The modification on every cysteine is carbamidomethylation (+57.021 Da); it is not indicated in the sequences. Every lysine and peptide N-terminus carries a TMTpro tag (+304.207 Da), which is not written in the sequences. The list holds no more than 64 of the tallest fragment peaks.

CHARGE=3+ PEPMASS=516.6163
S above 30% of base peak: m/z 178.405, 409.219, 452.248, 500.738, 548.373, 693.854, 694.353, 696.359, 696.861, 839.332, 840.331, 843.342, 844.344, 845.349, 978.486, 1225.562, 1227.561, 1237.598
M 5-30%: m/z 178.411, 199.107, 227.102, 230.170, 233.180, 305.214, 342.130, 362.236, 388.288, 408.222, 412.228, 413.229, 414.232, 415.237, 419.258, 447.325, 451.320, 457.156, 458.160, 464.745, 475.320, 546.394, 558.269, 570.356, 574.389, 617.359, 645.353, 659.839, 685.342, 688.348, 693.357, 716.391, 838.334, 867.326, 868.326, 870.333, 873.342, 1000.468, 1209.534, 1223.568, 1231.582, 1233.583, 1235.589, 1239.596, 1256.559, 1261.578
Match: GGPEAFDPK and a sodium ion in place of a proton (+21.982 Da), position not fixed by the fragments [weak, 40%]
Measured neutral mass: 1546.827 Da
Interpreted peaks: 305.214: tag ion | 362.236: b1 | 419.258: b2 | 451.320: y1 | 452.248: y5++ | 548.373: y2 | 617.359: a4 | 645.353: b4 | 716.391: b5 | 1000.468: b7

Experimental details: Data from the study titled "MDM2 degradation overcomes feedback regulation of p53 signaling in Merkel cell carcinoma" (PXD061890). Organism of origin: Homo sapiens. Digest: trypsin. The instrument was Orbitrap Fusion Lumos, and the fragmentation method was HCD.